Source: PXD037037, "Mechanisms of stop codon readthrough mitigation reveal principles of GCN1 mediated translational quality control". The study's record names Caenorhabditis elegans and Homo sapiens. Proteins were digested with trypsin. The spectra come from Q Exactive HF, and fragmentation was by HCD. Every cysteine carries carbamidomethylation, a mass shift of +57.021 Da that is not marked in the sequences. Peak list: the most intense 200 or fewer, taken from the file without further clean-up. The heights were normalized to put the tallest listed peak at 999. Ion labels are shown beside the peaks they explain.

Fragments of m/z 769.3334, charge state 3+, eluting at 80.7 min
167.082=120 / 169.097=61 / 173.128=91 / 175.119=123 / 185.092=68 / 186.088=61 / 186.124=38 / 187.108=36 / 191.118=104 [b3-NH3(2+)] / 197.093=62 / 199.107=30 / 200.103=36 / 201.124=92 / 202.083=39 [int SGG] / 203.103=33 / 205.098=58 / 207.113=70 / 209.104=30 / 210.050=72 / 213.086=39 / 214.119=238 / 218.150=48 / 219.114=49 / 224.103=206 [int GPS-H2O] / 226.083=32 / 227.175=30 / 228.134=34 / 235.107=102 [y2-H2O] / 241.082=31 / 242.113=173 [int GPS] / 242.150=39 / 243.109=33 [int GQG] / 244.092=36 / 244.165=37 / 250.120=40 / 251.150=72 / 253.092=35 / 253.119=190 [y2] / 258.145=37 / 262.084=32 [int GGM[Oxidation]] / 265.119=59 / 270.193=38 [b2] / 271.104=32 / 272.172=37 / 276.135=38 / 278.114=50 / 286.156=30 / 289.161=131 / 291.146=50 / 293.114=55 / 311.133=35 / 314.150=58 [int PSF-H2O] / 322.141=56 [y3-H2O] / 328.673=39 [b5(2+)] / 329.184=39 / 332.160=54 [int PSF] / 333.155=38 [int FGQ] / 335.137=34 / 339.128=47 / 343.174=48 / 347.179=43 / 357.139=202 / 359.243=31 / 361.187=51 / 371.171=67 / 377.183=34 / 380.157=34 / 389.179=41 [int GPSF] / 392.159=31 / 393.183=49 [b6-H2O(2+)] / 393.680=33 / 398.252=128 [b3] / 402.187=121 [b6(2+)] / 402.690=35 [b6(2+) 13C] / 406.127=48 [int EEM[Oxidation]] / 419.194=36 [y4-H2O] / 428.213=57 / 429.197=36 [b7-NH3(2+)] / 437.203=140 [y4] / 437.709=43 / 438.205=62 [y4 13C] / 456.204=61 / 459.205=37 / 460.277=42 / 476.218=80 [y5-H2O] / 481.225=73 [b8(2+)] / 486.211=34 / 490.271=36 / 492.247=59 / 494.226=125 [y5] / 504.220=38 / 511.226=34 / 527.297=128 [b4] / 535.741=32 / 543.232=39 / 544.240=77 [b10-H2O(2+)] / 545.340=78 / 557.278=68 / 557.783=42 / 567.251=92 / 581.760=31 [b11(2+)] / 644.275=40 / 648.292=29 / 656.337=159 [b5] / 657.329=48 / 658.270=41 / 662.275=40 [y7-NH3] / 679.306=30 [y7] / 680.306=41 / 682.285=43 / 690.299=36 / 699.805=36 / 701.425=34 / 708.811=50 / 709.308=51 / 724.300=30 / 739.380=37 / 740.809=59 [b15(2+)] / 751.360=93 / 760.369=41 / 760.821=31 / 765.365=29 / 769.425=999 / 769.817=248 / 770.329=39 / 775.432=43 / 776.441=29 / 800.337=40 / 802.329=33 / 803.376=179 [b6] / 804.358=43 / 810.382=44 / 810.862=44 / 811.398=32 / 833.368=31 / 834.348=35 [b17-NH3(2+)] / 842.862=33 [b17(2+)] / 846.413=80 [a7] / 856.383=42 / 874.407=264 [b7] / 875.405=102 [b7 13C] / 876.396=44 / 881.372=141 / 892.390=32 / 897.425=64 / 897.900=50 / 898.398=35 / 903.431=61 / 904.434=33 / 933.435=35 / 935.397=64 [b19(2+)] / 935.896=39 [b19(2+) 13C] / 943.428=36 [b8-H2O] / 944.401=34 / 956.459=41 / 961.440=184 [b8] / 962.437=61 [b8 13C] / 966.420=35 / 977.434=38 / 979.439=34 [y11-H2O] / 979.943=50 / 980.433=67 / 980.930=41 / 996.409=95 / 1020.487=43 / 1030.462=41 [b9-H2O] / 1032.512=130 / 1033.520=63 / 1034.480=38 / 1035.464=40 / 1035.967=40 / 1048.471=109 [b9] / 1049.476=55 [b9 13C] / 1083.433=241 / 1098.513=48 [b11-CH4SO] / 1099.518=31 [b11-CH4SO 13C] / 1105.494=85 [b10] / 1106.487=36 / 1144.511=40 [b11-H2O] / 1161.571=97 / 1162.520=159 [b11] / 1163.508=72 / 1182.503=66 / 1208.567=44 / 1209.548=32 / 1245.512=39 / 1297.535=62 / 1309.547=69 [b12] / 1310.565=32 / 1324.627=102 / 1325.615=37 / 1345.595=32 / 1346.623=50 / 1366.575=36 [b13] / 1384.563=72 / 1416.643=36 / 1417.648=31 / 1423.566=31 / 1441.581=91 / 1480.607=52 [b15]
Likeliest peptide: RLQEEM[Oxidation]ASSGGM[Oxidation]GGGFGQGPSFS (high, 99%)
Modifications: oxidation on M6 and oxidation on M12 | Chemical formula: C94H144N28O36S2 | Cleavages seen: 18 of 22 | Species: Caenorhabditis elegans